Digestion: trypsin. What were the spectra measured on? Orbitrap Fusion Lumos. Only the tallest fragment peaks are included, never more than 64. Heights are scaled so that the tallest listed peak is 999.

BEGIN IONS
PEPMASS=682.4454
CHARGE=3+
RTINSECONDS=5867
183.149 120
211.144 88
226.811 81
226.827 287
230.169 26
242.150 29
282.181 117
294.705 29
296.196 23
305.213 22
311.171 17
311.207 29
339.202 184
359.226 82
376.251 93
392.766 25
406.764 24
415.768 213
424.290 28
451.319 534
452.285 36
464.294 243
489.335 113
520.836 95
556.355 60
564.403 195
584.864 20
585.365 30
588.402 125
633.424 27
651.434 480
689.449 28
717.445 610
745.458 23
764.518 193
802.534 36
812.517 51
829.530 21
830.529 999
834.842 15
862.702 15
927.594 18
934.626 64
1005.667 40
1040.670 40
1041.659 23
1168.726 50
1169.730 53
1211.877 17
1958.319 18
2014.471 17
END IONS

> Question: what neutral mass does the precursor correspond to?
Using (m/z − 1.00728) × 3, the mass is 2044.314 Da.

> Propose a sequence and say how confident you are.
[+304.2071]-ALVELPIAGLLSLK[+304.2071] (prob. 99%)

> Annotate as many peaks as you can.
183.149 LP-CO internal, 211.144 LP internal, 242.150 IAG internal, 282.181 PIA internal, 305.213 intact tag, 339.202 PIAG internal, 376.251 b1, 451.319 y1, 452.285 PIAGL internal, 489.335 b2, 564.403 y2, 588.402 b3, 633.424 y3-H2O, 651.434 y3, 689.449 a4, 717.445 b4, 764.518 y4, 802.534 a5, 812.517 b5-H2O, 830.529 b5, 934.626 y6, 1005.667 y7, 1040.670 b7, 1168.726 b9, 1169.730 b9 isotope

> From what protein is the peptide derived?
Adenine deaminase (ade, Q6MJY0), residues 510 to 523.